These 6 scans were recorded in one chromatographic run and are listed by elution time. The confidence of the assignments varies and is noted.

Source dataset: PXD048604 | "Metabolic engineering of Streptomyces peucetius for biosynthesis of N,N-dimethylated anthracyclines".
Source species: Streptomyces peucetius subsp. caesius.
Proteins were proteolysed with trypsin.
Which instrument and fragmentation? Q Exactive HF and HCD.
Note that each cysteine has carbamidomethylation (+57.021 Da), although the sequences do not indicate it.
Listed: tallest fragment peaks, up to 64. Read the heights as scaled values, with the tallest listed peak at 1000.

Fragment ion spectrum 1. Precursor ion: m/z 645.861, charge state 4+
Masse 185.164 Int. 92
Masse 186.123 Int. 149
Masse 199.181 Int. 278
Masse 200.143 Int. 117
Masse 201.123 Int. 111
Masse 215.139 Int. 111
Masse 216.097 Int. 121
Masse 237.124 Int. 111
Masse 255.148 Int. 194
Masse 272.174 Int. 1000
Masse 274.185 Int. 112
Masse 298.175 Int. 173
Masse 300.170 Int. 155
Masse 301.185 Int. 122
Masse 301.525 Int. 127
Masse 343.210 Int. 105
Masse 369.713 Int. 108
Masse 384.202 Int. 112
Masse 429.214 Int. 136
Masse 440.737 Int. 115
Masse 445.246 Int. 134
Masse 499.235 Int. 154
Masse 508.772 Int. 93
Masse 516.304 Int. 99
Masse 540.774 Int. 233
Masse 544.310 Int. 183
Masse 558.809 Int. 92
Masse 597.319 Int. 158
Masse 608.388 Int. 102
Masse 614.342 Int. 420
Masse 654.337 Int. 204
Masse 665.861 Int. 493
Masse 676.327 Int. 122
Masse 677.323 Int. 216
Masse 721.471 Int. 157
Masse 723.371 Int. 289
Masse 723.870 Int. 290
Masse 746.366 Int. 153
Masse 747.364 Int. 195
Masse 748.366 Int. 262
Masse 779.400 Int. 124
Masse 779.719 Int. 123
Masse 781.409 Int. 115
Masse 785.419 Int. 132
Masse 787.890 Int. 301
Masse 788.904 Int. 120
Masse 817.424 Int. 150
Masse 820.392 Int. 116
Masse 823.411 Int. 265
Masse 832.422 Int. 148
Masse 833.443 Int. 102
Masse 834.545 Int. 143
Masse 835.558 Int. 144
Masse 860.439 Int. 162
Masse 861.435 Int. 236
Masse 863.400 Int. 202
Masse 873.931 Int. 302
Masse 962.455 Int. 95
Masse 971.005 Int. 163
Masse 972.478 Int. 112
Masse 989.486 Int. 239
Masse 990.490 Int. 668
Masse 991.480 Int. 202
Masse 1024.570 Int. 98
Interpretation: unassigned

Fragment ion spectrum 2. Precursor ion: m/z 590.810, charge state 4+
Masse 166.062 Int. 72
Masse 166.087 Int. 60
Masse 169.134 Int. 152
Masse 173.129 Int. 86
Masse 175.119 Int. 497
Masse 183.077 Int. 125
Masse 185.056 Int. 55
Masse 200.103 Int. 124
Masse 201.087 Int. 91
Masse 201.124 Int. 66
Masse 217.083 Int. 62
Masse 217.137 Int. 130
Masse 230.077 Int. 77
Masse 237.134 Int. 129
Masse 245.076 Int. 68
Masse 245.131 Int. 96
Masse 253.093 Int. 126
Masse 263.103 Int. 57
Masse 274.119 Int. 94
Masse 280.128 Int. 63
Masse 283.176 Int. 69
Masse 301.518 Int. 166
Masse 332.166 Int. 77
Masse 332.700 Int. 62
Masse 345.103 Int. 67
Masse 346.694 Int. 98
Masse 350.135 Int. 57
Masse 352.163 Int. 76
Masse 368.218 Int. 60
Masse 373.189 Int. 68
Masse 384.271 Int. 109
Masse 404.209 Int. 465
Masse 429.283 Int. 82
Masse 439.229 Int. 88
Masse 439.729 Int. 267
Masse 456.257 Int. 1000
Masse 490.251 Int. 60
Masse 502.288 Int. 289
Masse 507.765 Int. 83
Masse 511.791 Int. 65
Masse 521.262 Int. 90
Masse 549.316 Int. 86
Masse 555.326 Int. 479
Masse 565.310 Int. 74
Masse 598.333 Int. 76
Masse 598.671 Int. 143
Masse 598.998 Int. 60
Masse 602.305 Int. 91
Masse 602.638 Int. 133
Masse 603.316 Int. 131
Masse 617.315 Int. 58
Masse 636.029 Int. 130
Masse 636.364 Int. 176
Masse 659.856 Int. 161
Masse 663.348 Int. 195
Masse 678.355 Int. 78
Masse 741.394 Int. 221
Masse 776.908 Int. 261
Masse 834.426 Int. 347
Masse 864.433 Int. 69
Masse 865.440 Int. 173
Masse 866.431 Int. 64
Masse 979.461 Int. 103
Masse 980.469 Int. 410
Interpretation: RAIDVHDAYLSDLARPIYDR selected as M+1, firm, 99%
PTMs: none; Formula: C104H163N31O32; Theoretical neutral mass: 2358.2080 Da; Intensity explained: 57%
Peak annotations: b4 = 456.257, y1 = 175.119, b5 = 555.326, b7(2+) = 404.209, y14(2+) = 834.426, y8(2+) = 502.288, b8(2+) = 439.729, y13(2+) = 776.908, y12(2+) = 741.394, y5 = 663.348, y11(2+) = 659.856, y15(3+) M+1 = 602.638, y10(2+) = 603.316, VH internal = 237.134, HD internal = 253.093, b6(2+) = 346.694, y15(3+) = 602.305, b9(2+) = 521.262, b4-NH3 = 439.229, LS-CO internal = 173.129, DVH internal = 352.163, LS internal = 201.124, DAY internal = 350.135

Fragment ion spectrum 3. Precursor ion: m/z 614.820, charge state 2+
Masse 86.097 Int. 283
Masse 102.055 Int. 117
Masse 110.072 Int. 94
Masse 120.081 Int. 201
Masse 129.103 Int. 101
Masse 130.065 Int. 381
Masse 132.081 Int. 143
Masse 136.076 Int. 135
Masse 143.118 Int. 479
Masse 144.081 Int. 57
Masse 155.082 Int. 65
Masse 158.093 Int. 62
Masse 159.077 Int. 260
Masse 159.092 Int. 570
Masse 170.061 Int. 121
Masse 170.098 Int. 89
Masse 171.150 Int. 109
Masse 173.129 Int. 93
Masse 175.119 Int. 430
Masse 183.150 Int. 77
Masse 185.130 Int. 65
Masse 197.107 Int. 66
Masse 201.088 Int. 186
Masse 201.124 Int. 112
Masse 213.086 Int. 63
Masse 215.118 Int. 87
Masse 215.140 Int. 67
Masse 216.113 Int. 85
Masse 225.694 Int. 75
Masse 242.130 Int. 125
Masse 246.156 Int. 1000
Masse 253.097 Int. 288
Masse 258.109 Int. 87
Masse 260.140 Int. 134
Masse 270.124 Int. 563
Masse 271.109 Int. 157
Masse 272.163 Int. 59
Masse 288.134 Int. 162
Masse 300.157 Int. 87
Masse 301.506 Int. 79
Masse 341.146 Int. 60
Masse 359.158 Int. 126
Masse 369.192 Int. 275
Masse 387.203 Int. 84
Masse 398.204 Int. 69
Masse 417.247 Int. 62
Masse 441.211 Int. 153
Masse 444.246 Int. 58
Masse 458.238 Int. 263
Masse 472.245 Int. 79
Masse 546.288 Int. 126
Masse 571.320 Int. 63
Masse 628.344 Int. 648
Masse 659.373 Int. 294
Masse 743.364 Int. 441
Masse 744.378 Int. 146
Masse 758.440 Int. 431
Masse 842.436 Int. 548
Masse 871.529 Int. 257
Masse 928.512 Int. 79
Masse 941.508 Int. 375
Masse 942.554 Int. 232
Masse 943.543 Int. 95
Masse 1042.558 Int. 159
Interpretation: WTVVN[Deamidated]GLPDAR, firm, 99%
PTMs: deamidation on N5; Formula: C55H85N15O17; Theoretical neutral mass: 1227.6248 Da; Intensity explained: 52%; Protein match: Peroxiredoxin (OGH68_10705, A0ABY6I4K8); Protein positions: 130-140
Peak annotations: y2 = 246.156, y6 = 628.344, immonium W = 159.092, b2-H2O = 270.124, y8 = 842.436, y7 = 743.364, y1 = 175.119, y9 = 941.508, immonium L/I = 86.097, b3-H2O = 369.192, y4 = 458.238, b2 = 288.134, y10 = 1042.558, y4-NH3 = 441.211, a2 = 260.140, TV internal = 201.124, TV-CO internal = 173.129, b3 = 387.203, PD internal = 213.086, y5 = 571.320, y1-NH3 = 158.093

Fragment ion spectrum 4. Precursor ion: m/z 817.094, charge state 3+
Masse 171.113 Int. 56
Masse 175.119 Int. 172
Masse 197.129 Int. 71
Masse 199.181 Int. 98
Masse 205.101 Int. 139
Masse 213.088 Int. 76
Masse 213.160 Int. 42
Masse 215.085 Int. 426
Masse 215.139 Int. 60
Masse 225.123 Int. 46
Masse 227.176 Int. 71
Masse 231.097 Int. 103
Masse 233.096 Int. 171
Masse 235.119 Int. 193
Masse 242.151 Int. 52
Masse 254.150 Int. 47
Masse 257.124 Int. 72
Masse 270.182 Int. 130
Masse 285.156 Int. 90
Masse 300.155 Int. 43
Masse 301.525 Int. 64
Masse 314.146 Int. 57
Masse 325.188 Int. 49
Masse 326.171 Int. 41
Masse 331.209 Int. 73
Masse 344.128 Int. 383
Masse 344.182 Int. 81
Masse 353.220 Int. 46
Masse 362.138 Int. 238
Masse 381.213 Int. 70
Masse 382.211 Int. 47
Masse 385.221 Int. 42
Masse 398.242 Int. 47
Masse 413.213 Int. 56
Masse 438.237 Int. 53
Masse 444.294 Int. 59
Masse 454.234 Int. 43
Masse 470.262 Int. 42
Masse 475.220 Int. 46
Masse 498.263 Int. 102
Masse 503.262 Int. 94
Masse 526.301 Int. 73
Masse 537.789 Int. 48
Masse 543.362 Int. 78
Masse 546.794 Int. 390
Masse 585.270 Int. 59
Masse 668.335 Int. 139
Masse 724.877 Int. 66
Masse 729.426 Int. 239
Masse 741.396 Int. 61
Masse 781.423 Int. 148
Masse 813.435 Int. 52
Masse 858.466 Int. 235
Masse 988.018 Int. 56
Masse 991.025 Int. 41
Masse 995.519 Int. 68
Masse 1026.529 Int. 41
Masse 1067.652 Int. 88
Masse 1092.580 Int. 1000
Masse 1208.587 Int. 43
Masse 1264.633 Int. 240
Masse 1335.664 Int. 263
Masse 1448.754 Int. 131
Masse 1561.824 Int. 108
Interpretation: MTELGAQGVLLAGDPHEGEVLGVR selected as M+1, firm, 98%
PTMs: none; Formula: C105H174N30O35S; Theoretical neutral mass: 2447.2479 Da; Intensity explained: 83%
Peak annotations: y10 = 1092.580, b2-H2O = 215.085, y10(2+) = 546.794, b3-H2O = 344.128, y13 = 1335.664, y12 = 1264.633, y7 = 729.426, b3 = 362.138, y8 = 858.466, PH internal = 235.119, y1 = 175.119, b2 = 233.096, y15(2+) = 781.423, y13(2+) = 668.335, a2 = 205.101, y14 = 1448.754, GVL internal = 270.182, y15 = 1561.824, TE internal = 231.097, y9(2+) = 498.263, LL-CO internal = 199.181, QGV internal = 285.156, TEL internal = 344.182, y5 = 543.362, DP internal = 213.088, y3 = 331.209, GAQ internal = 257.124, LL internal = 227.176, y9 = 995.519, y14(2+) = 724.877, y4 = 444.294, b6-H2O = 585.270, GAQG internal = 314.146, LG internal = 171.113, LGA internal = 242.151, y10-H2O(2+) = 537.789, QGVL internal = 398.242, b4 = 475.220, ELG internal = 300.155, VL internal = 213.160, TEL-H2O internal = 326.171

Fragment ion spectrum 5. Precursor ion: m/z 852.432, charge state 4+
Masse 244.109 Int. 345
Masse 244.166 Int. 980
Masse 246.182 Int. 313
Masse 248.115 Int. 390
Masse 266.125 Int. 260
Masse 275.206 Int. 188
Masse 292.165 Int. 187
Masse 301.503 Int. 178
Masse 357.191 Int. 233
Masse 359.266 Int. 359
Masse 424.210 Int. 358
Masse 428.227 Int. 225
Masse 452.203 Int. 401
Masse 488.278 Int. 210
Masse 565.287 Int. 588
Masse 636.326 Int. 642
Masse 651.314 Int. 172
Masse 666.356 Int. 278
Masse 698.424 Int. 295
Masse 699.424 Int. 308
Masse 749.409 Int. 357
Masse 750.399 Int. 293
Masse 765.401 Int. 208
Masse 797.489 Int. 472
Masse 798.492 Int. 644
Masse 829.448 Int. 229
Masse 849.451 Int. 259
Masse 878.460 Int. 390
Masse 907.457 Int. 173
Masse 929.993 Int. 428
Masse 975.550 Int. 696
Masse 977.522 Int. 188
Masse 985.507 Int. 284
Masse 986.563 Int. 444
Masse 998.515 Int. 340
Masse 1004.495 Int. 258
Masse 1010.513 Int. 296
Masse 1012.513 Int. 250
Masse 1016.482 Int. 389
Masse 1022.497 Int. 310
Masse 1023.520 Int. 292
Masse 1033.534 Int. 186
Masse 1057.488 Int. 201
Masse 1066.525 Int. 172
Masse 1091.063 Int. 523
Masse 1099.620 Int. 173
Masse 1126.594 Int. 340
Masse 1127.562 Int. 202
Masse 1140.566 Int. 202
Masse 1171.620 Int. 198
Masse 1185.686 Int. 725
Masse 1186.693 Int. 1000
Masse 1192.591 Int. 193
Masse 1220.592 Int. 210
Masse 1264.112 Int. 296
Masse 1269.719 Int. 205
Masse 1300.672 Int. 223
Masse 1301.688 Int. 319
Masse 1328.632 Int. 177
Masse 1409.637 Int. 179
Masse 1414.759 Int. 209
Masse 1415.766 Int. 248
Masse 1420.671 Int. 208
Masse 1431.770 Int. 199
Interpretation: HAGWIALESGMAGGAHGICLPERPFEVSDLVK selected as M+2, good, 90%
PTMs: only the fixed ones; Formula: C151H234N42O44S2; Theoretical neutral mass: 3403.6806 Da; Intensity explained: 40%
Peak annotations: b6 = 636.326, b5 = 565.287, y20(2+) = 1091.063, y16(2+) = 929.993, b4 = 452.203, b3-H2O = 248.115, b8 = 878.460, y3 = 359.266, a4 = 424.210, b7 = 749.409, y17(2+) = 998.515, y21(2+) = 1126.594, y11-NH3 = 1301.688, y2 = 246.182, b10 = 1022.497, y24(2+) = 1264.112, b3 = 266.125, b10-H2O = 1004.495, y12 = 1415.766, GWI internal = 357.191, AGWI internal = 428.227, y11-H2O = 1300.672, y23(2+) = 1220.592, b15 = 1409.637, y25(2+) = 1328.632

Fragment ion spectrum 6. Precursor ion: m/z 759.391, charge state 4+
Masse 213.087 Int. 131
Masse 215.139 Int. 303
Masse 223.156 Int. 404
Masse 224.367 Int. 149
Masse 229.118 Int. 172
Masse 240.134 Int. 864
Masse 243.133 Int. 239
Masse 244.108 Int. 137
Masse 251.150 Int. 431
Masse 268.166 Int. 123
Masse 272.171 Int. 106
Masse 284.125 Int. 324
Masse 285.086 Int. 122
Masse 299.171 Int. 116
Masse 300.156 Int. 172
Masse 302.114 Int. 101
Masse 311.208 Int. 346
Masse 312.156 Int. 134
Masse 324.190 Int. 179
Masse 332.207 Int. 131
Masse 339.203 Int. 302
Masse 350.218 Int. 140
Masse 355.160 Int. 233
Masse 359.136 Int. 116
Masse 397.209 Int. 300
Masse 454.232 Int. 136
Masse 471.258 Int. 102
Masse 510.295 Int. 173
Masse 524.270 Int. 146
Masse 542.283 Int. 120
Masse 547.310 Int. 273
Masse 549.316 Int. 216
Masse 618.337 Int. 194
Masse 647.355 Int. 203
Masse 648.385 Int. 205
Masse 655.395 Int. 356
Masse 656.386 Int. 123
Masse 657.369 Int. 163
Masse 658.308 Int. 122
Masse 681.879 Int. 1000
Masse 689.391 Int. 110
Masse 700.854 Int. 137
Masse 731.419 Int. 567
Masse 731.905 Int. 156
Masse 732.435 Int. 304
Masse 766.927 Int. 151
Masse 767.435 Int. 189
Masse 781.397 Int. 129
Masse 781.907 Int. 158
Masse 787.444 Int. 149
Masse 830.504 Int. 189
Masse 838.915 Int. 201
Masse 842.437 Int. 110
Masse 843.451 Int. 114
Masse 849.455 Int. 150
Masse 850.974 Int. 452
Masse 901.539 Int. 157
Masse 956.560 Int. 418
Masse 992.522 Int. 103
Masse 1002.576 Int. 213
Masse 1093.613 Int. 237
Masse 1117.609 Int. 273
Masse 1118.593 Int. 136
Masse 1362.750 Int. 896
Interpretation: ELVEAMETAGWDPAAVPTAHGEQVAAILR selected as M+2, good, 90%
PTMs: none; Formula: C133H210N36O43S; Theoretical neutral mass: 3031.5073 Da; Intensity explained: 50%
Peak annotations: y13(2+) = 681.879, y13 = 1362.750, PAA internal = 240.134, y14(2+) = 731.419, y17(2+) = 850.974, y9 = 956.560, DPA internal = 284.125, a2 = 215.139, PAAV internal = 339.203, y10(2+) = 547.310, b2 = 243.133, y10 = 1093.613, DPAA internal = 355.160, y15(2+) M+1 = 767.435, b3-H2O = 324.190, VEA internal = 300.156, y15(2+) = 766.927, b5-H2O = 524.270, AVP internal = 268.166, b5 = 542.283, QVA internal = 299.171, GWD internal = 359.136, y19-H2O(2+) = 992.522